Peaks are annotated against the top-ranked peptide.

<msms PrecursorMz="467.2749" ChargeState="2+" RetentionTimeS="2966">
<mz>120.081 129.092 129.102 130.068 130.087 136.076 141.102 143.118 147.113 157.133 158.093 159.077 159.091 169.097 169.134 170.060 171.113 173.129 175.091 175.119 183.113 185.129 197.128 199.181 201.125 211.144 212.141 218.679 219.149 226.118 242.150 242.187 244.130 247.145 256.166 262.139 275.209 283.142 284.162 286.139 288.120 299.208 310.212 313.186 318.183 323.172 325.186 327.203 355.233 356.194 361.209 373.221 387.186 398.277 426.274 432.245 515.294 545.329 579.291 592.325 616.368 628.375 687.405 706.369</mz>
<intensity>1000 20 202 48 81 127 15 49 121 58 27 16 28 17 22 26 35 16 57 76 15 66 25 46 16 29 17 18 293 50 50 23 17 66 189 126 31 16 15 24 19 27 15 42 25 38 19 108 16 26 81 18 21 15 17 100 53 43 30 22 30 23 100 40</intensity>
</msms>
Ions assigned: 120.081: imm. F, 129.102: y1-H2O, 130.087: y1-NH3, 143.118: VA-CO internal, 147.113: y1, 157.133: AI-CO internal, 171.113: VA internal, 185.129: AI internal, 219.149: a2, 242.150: VAA internal, 244.130: y2-H2O, 247.145: b2, 256.166: AAI internal, 262.139: y2, 286.139: AVD internal, 318.183: b3, 327.203: AAIA internal, 355.233: VAAI internal, 361.209: y3, 432.245: y4, 545.329: y5, 616.368: y6, 687.405: y7
Possible sequences:
#1 FVAAIAVDK - firm, 99%
Modified residues: none
Elemental formula: C44H72N10O12
Theoretical neutral mass: 932.5331 Da
Matched intensity: 70%
Backbone bonds with an ion: 7 of 8
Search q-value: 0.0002
Order not shown by the fragments: F1-V2

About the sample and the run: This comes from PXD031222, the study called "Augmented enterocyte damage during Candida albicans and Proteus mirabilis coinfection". The study covers Candida albicans and Proteus mirabilis HI4320. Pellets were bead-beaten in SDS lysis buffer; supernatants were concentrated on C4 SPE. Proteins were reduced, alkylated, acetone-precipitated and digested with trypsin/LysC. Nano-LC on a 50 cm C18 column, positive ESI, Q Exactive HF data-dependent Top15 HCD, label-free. Sample conditions: strain: HI4320; medium: KBM cell culture medium; treatment: none (unconditioned medium); time: 5 h. Digestion protease: trypsin. Measured on Q Exactive HF.